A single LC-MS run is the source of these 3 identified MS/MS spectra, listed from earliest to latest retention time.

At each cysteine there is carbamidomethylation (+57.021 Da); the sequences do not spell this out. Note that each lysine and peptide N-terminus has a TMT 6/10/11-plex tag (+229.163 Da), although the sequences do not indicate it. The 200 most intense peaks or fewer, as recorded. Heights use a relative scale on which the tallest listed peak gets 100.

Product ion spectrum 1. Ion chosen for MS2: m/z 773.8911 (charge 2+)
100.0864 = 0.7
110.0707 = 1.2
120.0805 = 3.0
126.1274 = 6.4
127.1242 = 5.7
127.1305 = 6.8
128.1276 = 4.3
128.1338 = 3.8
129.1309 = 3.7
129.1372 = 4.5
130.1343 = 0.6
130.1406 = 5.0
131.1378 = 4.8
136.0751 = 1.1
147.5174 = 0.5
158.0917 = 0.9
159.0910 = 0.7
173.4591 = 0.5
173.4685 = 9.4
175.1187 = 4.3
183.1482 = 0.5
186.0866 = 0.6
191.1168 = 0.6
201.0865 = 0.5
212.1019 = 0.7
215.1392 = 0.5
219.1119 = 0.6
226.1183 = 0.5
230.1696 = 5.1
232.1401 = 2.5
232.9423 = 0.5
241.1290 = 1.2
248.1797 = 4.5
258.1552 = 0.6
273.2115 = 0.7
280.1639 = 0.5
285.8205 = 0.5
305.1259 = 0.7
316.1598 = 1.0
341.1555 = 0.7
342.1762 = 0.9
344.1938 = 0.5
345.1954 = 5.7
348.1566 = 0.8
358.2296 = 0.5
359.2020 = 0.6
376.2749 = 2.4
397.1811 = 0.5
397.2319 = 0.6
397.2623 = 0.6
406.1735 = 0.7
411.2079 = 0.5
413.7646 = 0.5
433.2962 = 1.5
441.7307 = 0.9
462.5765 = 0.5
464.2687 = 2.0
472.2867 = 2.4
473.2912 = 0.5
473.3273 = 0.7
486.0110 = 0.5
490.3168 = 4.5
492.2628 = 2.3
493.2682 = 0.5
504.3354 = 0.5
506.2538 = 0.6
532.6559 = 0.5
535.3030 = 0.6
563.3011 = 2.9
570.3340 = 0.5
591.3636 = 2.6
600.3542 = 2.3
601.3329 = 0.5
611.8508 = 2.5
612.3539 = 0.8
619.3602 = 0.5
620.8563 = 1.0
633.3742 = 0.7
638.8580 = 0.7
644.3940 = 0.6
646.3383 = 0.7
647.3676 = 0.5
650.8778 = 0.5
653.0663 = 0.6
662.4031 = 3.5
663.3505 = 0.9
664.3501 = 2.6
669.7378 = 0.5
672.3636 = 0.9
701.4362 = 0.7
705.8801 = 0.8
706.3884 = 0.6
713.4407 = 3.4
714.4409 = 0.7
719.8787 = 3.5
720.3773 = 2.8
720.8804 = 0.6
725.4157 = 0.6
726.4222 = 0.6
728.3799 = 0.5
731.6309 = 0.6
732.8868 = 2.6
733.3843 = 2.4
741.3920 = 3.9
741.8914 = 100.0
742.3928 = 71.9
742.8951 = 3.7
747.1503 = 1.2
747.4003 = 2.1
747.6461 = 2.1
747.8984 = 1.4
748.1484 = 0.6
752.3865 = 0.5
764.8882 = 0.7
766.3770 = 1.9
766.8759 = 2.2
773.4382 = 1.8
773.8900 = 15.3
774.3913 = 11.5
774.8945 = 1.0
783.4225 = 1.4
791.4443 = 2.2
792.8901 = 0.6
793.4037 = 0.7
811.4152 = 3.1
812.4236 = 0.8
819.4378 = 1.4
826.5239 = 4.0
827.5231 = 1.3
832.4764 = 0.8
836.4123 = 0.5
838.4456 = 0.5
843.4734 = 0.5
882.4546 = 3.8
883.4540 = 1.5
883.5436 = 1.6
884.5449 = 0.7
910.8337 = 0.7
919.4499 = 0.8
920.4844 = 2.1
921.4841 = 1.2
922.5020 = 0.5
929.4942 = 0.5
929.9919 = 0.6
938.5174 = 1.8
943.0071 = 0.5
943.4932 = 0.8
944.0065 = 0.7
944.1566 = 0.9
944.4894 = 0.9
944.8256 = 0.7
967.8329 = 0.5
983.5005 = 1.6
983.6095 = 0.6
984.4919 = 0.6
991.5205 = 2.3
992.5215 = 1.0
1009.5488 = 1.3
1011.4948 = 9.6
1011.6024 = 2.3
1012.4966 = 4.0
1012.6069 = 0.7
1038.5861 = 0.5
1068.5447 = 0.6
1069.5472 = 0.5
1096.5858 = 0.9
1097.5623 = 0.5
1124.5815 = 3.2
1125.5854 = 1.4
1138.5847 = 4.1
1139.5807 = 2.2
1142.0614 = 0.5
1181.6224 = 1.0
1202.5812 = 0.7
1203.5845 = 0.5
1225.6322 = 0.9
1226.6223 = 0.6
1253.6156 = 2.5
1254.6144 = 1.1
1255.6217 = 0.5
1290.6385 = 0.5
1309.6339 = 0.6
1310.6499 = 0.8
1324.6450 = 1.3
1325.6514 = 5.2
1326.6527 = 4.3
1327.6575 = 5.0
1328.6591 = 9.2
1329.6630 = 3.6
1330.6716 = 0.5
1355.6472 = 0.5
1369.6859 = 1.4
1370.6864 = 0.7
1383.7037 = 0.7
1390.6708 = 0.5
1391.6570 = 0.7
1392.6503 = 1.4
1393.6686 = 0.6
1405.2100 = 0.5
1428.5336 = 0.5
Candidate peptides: {"DFATFAEITM(ox)R": 0.99}
Mass error: -1.5 ppm
Share of listed intensity explained: 65%
Taxon: Chaetomium thermophilum
Observed mass: 1545.768 Da
What each peak is: 120.0805 [immonium F] | 126.1274 [reporter ion] | 127.1242 [reporter ion] | 127.1305 [reporter ion] | 128.1276 [reporter ion] | 128.1338 [reporter ion] | 129.1309 [reporter ion] | 129.1372 [reporter ion] | 130.1343 [reporter ion] | 130.1406 [reporter ion] | 131.1378 [reporter ion] | 158.0917 [y1-17] | 175.1187 [y1] | 230.1696 [whole tag] | 258.1552 [y2-64] | 305.1259 [y2-17] | 345.1954 [b1] | 359.2020 [y3-64] | 406.1735 [y3-17] | 464.2687 [a2] | 472.2867 [y4-64] | 473.2912 [y4-64 13C] | 492.2628 [b2] | 493.2682 [b2 13C] | 535.3030 [a3] | 563.3011 [b3] | 601.3329 [y5-64] | 646.3383 [b4-18] | 664.3501 [b4] | 672.3636 [y6-64] | 741.8914 [precursor-64^2+] | 742.3928 [precursor-64^2+ 13C] | 742.8951 [precursor-64^2+ 13C2] | 764.8882 [precursor-18^2+] | 773.8900 [precursor^2+] | 774.3913 [precursor^2+ 13C] | 774.8945 [precursor^2+ 13C2] | 783.4225 [a5] | 793.4037 [b5-18] | 811.4152 [b5] | 812.4236 [b5 13C] | 819.4378 [y7-64] | 882.4546 [b6] | 883.4540 [b6 13C] | 920.4844 [y8-64] | 921.4841 [y8-64 13C] | 983.5005 [a7] | 991.5205 [y9-64] | 992.5215 [y9-64 13C] | 1011.4948 [b7] | 1012.4966 [b7 13C] | 1096.5858 [a8] | 1124.5815 [b8] | 1125.5854 [b8 13C] | 1138.5847 [y10-64] | 1139.5807 [y10-64 13C] | 1202.5812 [y10] | 1203.5845 [y10 13C] | 1225.6322 [b9]
Likely co-fragmented peptide: QIELLGQQTAAFEATGGK/3 at m/z 774.10, with 376.2749 [y1] | 433.2962 [y2] | 490.3168 [y3] | 591.3636 [y4] | 600.3542 [b3] | 662.4031 [y5] | 713.4407 [b4] | 791.4443 [y6] | 826.5239 [b5] | 883.5436 [b6] | 938.5174 [y7] | 1009.5488 [y8] | 1011.6024 [b7]

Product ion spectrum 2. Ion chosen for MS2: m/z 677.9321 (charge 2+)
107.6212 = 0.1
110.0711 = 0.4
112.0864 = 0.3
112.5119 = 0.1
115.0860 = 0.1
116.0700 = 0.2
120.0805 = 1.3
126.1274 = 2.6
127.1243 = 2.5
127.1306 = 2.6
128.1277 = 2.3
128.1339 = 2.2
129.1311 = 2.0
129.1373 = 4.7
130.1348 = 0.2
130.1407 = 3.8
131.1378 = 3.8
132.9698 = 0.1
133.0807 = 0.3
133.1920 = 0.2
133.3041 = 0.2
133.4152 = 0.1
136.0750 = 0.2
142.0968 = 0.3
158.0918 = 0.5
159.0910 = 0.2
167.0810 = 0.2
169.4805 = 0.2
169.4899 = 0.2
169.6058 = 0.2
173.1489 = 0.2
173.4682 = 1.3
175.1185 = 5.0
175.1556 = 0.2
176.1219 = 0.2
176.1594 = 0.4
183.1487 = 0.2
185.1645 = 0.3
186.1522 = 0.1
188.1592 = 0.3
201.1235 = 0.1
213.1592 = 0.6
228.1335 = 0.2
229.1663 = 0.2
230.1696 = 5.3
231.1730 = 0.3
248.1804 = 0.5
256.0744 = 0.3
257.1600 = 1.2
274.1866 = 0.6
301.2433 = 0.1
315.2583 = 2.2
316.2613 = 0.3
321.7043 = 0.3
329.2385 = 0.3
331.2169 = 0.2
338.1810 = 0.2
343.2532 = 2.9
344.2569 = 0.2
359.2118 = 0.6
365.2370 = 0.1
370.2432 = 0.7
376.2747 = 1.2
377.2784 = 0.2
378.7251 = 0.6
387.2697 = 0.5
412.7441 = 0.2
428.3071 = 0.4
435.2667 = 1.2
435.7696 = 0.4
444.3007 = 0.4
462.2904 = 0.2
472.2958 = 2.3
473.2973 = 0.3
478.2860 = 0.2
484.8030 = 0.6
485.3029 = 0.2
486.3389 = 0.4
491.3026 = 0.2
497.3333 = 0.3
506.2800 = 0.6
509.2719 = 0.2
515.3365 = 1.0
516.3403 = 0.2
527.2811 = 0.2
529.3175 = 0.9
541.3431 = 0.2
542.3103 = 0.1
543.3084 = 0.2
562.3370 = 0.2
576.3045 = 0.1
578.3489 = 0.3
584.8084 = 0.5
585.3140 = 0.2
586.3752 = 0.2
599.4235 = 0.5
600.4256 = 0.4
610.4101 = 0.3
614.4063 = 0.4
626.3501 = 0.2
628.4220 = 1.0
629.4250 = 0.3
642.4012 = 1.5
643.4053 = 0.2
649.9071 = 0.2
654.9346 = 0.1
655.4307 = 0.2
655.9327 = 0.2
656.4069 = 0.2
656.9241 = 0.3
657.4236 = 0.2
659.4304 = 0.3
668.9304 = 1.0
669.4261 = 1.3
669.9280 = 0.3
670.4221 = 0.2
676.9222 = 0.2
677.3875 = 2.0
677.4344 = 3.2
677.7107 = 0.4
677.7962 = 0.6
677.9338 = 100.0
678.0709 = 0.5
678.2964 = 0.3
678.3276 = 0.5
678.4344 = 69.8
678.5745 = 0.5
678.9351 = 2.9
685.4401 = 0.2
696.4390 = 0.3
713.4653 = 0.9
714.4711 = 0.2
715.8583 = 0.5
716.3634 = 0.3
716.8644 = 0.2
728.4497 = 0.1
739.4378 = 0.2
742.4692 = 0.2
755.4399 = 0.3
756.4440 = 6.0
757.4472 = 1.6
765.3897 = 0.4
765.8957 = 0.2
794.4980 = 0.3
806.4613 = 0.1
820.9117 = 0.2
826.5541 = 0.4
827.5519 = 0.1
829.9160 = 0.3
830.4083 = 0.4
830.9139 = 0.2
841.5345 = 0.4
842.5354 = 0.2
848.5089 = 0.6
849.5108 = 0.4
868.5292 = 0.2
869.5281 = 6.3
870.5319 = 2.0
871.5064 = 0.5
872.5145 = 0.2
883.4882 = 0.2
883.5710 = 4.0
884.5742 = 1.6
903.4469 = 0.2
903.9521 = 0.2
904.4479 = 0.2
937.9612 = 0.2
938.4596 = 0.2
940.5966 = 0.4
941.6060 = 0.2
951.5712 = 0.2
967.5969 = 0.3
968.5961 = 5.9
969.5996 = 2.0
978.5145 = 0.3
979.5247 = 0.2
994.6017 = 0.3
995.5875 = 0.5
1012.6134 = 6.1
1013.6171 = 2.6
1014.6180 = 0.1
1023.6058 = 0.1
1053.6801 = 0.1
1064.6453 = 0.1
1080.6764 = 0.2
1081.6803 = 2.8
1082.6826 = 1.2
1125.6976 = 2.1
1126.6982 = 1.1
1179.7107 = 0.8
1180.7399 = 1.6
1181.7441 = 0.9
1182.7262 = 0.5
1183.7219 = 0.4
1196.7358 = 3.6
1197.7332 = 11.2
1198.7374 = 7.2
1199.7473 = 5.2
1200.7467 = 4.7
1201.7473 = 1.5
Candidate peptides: {"IEGLNLVIVR": 0.99}
Mass error: -3.7 ppm
Share of listed intensity explained: 58%
Taxon: Chaetomium thermophilum
Observed mass: 1353.850 Da
What each peak is: 112.0864 [immonium R-17] | 126.1274 [reporter ion] | 127.1243 [reporter ion] | 127.1306 [reporter ion] | 128.1277 [reporter ion] | 128.1339 [reporter ion] | 129.1311 [reporter ion] | 129.1373 [reporter ion] | 130.1348 [reporter ion] | 130.1407 [reporter ion] | 131.1378 [reporter ion] | 158.0918 [y1-17] | 175.1185 [y1] | 176.1219 [y1 13C] | 185.1645 [LV-28 internal] | 213.1592 [LV internal] | 228.1335 [LN internal] | 230.1696 [whole tag] | 231.1730 [whole tag 13C] | 257.1600 [y2-17] | 274.1866 [y2] | 315.2583 [a1] | 316.2613 [a1 13C] | 343.2532 [b1] | 344.2569 [b1 13C] | 370.2432 [y3-17] | 387.2697 [y3] | 444.3007 [a2] | 472.2958 [b2] | 473.2973 [b2 13C] | 486.3389 [y4] | 529.3175 [b3] | 599.4235 [y5] | 600.4256 [y5 13C] | 614.4063 [a4] | 642.4012 [b4] | 643.4053 [b4 13C] | 668.9304 [precursor-18^2+] | 669.4261 [precursor-17^2+] | 669.9280 [precursor-17^2+ 13C] | 677.9338 [precursor^2+] | 696.4390 [y6-17] | 713.4653 [y6] | 714.4711 [y6 13C] | 728.4497 [a5] | 756.4440 [b5] | 757.4472 [b5 13C] | 826.5541 [y7] | 827.5519 [y7 13C] | 841.5345 [a6] | 842.5354 [a6 13C] | 869.5281 [b6] | 870.5319 [b6 13C] | 883.5710 [y8] | 884.5742 [y8 13C] | 940.5966 [a7] | 941.6060 [a7 13C] | 951.5712 [b7-17] | 968.5961 [b7] | 969.5996 [b7 13C] | 994.6017 [y9-18] | 995.5875 [y9-17] | 1012.6134 [y9] | 1013.6171 [y9 13C] | 1014.6180 [y9 13C2] | 1053.6801 [a8] | 1064.6453 [b8-17] | 1081.6803 [b8] | 1082.6826 [b8 13C] | 1180.7399 [b9] | 1181.7441 [b9 13C]

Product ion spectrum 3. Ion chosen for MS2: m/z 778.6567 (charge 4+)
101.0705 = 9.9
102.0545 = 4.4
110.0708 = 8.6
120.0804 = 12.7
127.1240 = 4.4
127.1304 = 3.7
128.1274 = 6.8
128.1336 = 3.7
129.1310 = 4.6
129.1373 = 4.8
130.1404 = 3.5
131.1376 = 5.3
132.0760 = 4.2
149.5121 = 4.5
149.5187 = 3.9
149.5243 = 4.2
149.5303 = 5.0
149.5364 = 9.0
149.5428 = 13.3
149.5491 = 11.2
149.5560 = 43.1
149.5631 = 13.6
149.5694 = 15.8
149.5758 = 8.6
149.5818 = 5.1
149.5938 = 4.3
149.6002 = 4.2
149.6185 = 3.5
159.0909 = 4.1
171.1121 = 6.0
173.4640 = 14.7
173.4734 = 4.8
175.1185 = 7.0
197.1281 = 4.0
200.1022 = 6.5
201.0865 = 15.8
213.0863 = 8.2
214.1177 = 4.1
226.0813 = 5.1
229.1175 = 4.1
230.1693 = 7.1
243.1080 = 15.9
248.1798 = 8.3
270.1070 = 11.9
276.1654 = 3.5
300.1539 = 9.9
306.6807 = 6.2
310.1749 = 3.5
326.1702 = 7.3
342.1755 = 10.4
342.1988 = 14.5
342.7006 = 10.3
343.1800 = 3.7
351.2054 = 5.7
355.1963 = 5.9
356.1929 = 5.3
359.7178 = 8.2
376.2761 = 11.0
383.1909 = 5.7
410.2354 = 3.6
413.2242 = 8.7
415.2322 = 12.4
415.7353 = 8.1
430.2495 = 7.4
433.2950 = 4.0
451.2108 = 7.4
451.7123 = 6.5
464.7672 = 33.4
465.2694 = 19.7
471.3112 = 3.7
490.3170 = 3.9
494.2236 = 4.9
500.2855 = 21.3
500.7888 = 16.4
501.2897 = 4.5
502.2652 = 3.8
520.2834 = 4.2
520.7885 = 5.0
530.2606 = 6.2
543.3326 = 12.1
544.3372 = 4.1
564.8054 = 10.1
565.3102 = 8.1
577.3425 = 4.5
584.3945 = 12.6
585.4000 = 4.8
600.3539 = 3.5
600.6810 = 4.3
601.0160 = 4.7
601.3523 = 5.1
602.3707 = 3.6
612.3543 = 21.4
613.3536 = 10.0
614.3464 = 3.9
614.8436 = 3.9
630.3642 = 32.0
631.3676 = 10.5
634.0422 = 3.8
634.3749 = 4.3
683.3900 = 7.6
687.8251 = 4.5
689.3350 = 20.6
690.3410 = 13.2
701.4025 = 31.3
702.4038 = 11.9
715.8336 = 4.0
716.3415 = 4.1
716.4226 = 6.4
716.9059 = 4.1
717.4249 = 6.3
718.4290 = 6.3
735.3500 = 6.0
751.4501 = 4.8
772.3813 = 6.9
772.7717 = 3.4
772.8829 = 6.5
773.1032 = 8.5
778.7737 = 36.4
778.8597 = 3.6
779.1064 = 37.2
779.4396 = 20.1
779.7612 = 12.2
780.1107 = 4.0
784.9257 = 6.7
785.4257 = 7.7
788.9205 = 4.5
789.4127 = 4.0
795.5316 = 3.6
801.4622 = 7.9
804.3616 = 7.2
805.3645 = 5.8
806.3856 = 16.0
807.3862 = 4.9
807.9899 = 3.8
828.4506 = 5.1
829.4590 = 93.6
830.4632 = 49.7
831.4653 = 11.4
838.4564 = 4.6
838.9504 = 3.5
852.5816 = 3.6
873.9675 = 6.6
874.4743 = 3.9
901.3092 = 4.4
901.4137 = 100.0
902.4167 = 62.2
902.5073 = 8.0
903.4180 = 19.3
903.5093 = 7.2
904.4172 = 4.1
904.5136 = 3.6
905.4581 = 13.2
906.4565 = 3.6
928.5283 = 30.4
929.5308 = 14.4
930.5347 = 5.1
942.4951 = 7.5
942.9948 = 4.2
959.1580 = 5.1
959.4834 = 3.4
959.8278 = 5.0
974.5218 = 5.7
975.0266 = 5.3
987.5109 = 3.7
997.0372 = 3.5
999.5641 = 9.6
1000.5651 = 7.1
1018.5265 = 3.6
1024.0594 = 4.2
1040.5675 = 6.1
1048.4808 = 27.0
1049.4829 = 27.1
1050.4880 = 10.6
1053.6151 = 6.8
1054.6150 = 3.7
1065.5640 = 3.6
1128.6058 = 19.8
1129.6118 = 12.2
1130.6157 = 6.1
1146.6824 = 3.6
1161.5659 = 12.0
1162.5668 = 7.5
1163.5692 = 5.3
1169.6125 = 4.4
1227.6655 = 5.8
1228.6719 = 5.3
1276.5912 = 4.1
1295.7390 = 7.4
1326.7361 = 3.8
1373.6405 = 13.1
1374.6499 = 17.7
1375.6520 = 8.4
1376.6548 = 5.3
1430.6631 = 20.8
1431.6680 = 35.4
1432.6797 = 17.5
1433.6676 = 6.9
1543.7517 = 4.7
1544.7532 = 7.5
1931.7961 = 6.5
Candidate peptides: {"AELSAQVAEVVNQLGPDLFPDFEHTR": 0.90}
Mass error: +3.3 ppm
Share of listed intensity explained: 57%
Taxon: Chaetomium thermophilum
Observed mass: 3110.598 Da
What each peak is: 101.0705 [immonium Q] | 102.0545 [immonium E] | 110.0708 [immonium H] | 120.0804 [immonium F] | 127.1240 [reporter ion] | 127.1304 [reporter ion] | 128.1274 [reporter ion] | 128.1336 [reporter ion] | 129.1310 [reporter ion] | 129.1373 [reporter ion] | 130.1404 [reporter ion] | 131.1376 [reporter ion] | 171.1121 [VA internal] | 175.1185 [y1] | 200.1022 [AQ internal] | 201.0865 [AE internal] | 213.0863 [PD internal] | 214.1177 [VN internal] | 229.1175 [EV internal] | 230.1693 [whole tag] | 243.1080 [NQ internal] | 270.1070 [GPD internal] | 276.1654 [y2] | 300.1539 [VAE internal] | 326.1702 [PDL internal] | 342.1755 [VNQ internal] | 343.1800 [VNQ internal 13C] | 356.1929 [NQL internal] | 383.1909 [LGPD internal] | 413.2242 [y3] | 430.2495 [b2] | 451.2108 [y7^2+] | 451.7123 [y7^2+ 13C] | 543.3326 [b3] | 544.3372 [b3 13C] | 602.3707 [a4] | 612.3543 [b4-18] | 613.3536 [b4-18 13C] | 630.3642 [b4] | 631.3676 [b4 13C] | 683.3900 [b5-18] | 689.3350 [y5] | 690.3410 [y5 13C] | 701.4025 [b5] | 702.4038 [b5 13C] | 715.8336 [y12^2+] | 716.3415 [y12^2+ 13C] | 772.3813 [y13^2+] | 772.8829 [y13^2+ 13C] | 801.4622 [a6] | 804.3616 [y6] | 805.3645 [y6 13C] | 829.4590 [b6] | 830.4632 [b6 13C] | 831.4653 [b6 13C2] | 901.4137 [y7] | 902.4167 [y7 13C] | 903.4180 [y7 13C2] | 904.4172 [y7 13C3] | 928.5283 [b7] | 929.5308 [b7 13C] | 930.5347 [b7 13C2] | 999.5641 [b8] | 1000.5651 [b8 13C] | 1048.4808 [y8] | 1049.4829 [y8 13C] | 1050.4880 [y8 13C2] | 1128.6058 [b9] | 1129.6118 [b9 13C] | 1130.6157 [b9 13C2] | 1161.5659 [y9] | 1162.5668 [y9 13C] | 1163.5692 [y9 13C2] | 1227.6655 [b10] | 1228.6719 [b10 13C] | 1276.5912 [y10] | 1326.7361 [b11] | 1373.6405 [y11] | 1374.6499 [y11 13C] | 1375.6520 [y11 13C2] | 1376.6548 [y11 13C3] | 1430.6631 [y12] | 1431.6680 [y12 13C] | 1432.6797 [y12 13C2] | 1543.7517 [y13] | 1544.7532 [y13 13C]

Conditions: Sample organism: Thermochaetoides thermophila. Mycelium ground in liquid nitrogen, phenol extraction, trypsin digestion, TMT-10plex labelling, high-pH reversed-phase fractionation; HILIC glycopeptide enrichment with PNGase F deglycosylation; nanoLC-MS/MS data-dependent acquisition on Orbitrap. The sample: strain: CGMCC 3.17990; material: mycelium; medium: CCM medium; time: 3 days growth; temperature: 30, 50 and 55 °C mixed in one TMT set; fraction: 5. Digestion enzyme: trypsin. Run on Q Exactive Plus, fragmented with HCD.